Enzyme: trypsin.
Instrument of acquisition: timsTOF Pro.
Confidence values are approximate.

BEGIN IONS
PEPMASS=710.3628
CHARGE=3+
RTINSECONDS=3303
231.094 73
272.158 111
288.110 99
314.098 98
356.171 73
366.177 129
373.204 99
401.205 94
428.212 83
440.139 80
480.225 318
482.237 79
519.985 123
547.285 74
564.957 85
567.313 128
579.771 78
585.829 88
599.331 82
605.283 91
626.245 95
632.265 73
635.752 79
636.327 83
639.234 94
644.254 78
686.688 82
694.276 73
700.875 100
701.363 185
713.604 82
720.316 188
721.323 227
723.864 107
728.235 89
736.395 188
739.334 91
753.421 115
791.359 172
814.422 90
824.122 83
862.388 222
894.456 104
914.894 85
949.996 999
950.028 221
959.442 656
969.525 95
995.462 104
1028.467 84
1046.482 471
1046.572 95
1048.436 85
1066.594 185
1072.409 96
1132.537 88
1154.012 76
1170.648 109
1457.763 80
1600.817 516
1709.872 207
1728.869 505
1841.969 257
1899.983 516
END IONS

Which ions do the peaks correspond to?
605.283  y5
720.316  y6 +D
791.359  y7 +A
862.388  y8 +A
959.442  y9 +P
480.225  y9^2+
1046.482  y10 +S
700.875  y13^2+ +LLK
736.395  y14^2+ +A
1600.817  y15 +E
1728.869  y16 +Q
1841.969  y17 +I
949.996  y18^2+ +G
231.094  b2 +TE
401.205  b4 +GI
1170.648  b11
585.829  b11^2+
1028.467  y10-H2O
1066.594  b10-NH3
428.212  int. EGIQ

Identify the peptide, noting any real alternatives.
TEGIQEALLKSPAADESVDR
Certainty: near certain, 99%

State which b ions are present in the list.
b2, b4 and b11.

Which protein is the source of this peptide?
Vitellogenin-like (LOC113039913, A0A6P6J7D4, Carassius auratus), residues 684 to 703 (other genes whose proteins hold it: 26).

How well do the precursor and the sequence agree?
Expected m/z 710.3622; deviation +0.8 ppm.